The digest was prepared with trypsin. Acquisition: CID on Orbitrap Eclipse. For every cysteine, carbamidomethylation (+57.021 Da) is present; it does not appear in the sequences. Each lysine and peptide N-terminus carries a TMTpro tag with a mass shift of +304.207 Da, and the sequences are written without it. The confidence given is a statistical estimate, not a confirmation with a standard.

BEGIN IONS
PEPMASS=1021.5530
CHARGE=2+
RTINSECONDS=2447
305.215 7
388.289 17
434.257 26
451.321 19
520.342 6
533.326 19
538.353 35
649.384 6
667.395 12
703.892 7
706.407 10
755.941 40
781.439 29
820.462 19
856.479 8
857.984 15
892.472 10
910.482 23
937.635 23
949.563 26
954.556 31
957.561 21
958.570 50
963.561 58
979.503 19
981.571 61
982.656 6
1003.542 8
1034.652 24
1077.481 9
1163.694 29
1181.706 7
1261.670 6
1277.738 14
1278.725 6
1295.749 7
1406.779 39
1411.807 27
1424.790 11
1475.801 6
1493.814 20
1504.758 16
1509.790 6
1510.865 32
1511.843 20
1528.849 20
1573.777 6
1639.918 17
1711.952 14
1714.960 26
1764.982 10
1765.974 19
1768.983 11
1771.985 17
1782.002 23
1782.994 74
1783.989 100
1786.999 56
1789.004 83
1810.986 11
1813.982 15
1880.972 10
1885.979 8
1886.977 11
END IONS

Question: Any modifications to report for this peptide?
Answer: Yes, modified as follows: phosphorylation on S4.

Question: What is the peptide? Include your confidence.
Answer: EVKS(ph)ENESK - secure, 98%

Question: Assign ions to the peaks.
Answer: intact tag 305.215, b1 434.257, y1 451.321, y2-H2O 520.342, b2 533.326, y2 538.353, y3-H2O 649.384, y3 667.395, b7-H3PO4++ 703.892, y7-H3PO4++ 706.407, y8-H3PO4++ 755.941, y4 781.439, y5-H2O 892.472, y5 910.482, a3 937.635, y6-H3PO4 979.503, b4-H3PO4 1034.652, y6 1077.481, b5-H3PO4 1163.694, b5 1261.670, b6-H3PO4 1277.738, b7-H3PO4 1406.779, y7-H3PO4 1411.807, b8-H3PO4 1493.814, b7 1504.758, y7 1509.790, y8-H3PO4 1510.865, b8-H2O 1573.777

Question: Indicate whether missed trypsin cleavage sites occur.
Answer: 1, after K3.

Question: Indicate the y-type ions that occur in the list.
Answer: y1, y2, y3, y4, y5, y6 and y7.

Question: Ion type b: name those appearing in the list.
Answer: b1, b2, b5 and b7.